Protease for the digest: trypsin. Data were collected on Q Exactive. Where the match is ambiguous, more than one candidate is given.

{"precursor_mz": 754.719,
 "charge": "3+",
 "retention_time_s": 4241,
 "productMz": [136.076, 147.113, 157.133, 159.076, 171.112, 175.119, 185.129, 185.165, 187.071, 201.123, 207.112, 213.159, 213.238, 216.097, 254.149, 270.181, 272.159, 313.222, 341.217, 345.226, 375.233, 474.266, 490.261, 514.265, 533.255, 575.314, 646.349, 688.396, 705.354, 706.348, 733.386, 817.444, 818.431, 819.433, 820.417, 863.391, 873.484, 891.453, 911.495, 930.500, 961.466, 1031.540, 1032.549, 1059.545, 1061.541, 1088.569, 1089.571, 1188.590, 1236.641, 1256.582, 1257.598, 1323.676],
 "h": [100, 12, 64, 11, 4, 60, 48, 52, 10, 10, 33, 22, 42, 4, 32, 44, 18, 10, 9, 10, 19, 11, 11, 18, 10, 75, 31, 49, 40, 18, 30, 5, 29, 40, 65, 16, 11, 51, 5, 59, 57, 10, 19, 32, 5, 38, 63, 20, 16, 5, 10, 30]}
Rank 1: LVGAPPGYVGYEEGGQLTEAVR - fairly high
PTMs: none
Elemental formula: C101H156N26O33
Theoretical neutral mass: 2261.1328 Da
Share of listed intensity explained: 45%
Residues the ladder does not order: L1-V2, P5-G10, G15-Q16, A20-V21
Labelled peaks:
136.08,imm. Y
159.08,internal EG-CO
171.11,internal AV
175.12,y1
185.17,a2
187.07,internal EG
213.16,b2
270.18,b3
313.22,a4
341.22,b4
345.23,y3
474.27,y4
514.27,internal PPGYV
575.31,y5
688.40,y6
873.48,y8
911.50,b10
930.50,y9
961.47,y18++
1059.55,y10
1188.59,y11